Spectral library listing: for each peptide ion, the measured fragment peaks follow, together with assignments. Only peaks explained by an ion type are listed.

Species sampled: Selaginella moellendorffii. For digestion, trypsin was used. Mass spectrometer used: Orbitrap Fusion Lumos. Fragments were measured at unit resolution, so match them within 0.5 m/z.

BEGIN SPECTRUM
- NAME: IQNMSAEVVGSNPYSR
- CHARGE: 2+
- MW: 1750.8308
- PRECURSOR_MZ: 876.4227
# m/e | abundance | Annotation
522.41 | 28 | y4
636.49 | 25 | y5
723.60 | 21 | y6
762.61 | 9 | y7-H2O
780.55 | 100 | y7
781.60 | 21 | y7 M+1
845.66 | 13 | a8
856.58 | 19 | b8-NH3
955.67 | 13 | b9-NH3
972.79 | 35 | b9
973.74 | 10 | b9 M+1
978.73 | 24 | y9
1029.72 | 18 | b10
1107.79 | 23 | y10
1108.85 | 11 | y10 M+1
1116.74 | 14 | b11
1178.82 | 18 | y11
1230.87 | 15 | b12
1265.87 | 20 | y12
1511.04 | 20 | y14
END SPECTRUM
P(correct): 0.99